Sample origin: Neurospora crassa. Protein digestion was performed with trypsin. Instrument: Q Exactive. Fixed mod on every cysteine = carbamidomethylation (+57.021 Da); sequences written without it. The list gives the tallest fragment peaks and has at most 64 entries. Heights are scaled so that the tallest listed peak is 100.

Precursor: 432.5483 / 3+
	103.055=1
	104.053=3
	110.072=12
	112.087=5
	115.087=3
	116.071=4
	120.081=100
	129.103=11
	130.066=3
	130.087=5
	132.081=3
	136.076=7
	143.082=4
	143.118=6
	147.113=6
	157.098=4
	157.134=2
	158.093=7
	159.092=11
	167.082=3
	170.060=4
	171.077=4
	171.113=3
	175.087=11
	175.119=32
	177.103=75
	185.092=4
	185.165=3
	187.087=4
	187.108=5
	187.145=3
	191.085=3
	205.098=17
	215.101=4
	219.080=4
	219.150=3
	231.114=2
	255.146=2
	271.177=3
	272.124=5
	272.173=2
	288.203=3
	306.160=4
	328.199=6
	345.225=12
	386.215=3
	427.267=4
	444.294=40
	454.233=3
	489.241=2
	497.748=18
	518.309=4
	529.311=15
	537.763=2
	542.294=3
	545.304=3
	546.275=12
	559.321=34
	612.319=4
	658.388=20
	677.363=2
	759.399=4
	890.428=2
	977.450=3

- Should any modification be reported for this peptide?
  None to report.

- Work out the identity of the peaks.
  175.119 -> y1+; 386.215 -> y3+; 454.233 -> y7++; 497.748 -> y8++; 546.275 -> y9++; 205.098 -> b2+; 158.093 -> y1-NH3+; 612.319 -> y5-NH3+; 890.428 -> y7-NH3+; 537.763 -> y9-NH3++; 187.087 -> b2-H2O+; 177.103 -> a2+; 157.098 -> internal PS-CO; 167.082 -> internal PS-H2O; 185.092 -> internal PS; 191.085 -> internal SM-CO; 219.080 -> internal SM; 104.053 -> Imm-M; 112.087 -> Imm-R-NH3; 120.081 -> Imm-F

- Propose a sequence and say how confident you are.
  GFPSMFSRPNR
ID confidence: 98%

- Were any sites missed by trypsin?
  There are none.